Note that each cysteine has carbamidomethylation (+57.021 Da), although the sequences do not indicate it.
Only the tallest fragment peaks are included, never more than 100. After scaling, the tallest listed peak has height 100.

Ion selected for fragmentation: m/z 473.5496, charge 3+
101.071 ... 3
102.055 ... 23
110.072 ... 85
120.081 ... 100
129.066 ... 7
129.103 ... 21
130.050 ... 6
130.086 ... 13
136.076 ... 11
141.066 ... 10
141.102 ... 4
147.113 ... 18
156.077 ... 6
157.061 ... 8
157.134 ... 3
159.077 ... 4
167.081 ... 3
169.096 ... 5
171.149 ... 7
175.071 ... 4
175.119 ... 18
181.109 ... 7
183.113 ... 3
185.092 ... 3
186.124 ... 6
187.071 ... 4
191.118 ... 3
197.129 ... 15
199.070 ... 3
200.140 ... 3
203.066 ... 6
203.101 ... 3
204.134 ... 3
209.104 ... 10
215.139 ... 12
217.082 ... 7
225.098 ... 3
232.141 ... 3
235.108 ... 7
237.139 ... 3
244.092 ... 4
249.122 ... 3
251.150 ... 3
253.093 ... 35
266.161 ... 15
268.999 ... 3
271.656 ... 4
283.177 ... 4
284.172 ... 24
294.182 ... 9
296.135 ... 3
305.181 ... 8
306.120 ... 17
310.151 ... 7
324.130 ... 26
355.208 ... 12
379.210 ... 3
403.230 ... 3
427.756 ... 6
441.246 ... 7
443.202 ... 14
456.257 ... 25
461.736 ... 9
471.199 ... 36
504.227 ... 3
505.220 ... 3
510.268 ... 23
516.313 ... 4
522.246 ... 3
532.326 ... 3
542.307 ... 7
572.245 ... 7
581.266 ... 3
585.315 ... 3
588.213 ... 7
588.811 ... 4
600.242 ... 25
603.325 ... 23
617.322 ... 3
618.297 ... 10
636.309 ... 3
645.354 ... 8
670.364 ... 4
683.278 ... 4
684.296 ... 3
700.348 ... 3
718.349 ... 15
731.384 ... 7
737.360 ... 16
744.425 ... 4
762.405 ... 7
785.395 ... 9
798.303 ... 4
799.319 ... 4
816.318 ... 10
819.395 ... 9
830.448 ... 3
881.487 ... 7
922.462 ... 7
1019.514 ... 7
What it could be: {"HDAFETDFTAHK": "very high"}
Modifications: none | Elemental formula: C63H87N17O21 | Calculated mass: 1417.6262 Da | Intensity explained: 61% | Bonds covered: 10 of 11 | Protein match: Spectrin alpha chain (alpha-Spec, P13395) | Residues: 1860-1871 | Precursor neutral mass: 1417.627 Da
Peak labels: E immonium 102.06, H immonium 110.07, F immonium 120.08, y1-H2O 129.10, y1-NH3 130.09, y1 147.11, int. DA-CO 159.08, int. AH-CO 181.11, int. DA 187.07, int. TD-H2O 199.07, int. AH 209.10, int. TD 217.08, a2 225.10, int. FT 249.12, b2 253.09, y2-H2O 266.16, y2 284.17, a3 296.14, b3-H2O 306.12, int. TAH 310.15, b3 324.13, y3 355.21, a4 443.20, y4 456.26, b4 471.20, a5 572.25, y5-H2O 585.32, b5 600.24, y5 603.33, b6-H2O 683.28, y6-H2O 700.35, y6 718.35, b7-H2O 798.30, b7 816.32, y7 819.40

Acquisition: The sample analysed here came from Drosophila melanogaster. Conditions of this sample: material: flight muscle. Proteins were cut into peptides with trypsin. Fragmentation: HCD; instrument: Q Exactive HF.